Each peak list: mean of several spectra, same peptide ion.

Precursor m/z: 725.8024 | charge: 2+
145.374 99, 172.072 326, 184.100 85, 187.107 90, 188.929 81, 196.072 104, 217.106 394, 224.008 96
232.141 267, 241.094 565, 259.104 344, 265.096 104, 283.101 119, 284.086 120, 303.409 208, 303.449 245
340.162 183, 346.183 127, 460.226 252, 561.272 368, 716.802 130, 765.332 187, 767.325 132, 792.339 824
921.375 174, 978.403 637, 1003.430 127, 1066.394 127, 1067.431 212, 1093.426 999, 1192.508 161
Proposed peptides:
1. NGSVDGEGM(carb)TNNGR (confidence 0.99)
Elemental formula: C53H87N21O25S
Assignments: 172.07 = b2, 187.11 = internal SV, 232.14 = y2, 241.09 = b3-18, 259.10 = b3, 340.16 = b4-18, 346.18 = y3, 460.23 = y4, 561.27 = y5, 716.80 = precursor-18^2, 792.34 = y7, 921.38 = y8, 978.40 = y9, 1093.43 = y10, 1192.51 = y11

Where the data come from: The sample was prepared from Escherichia coli. Dissociation method: HCD.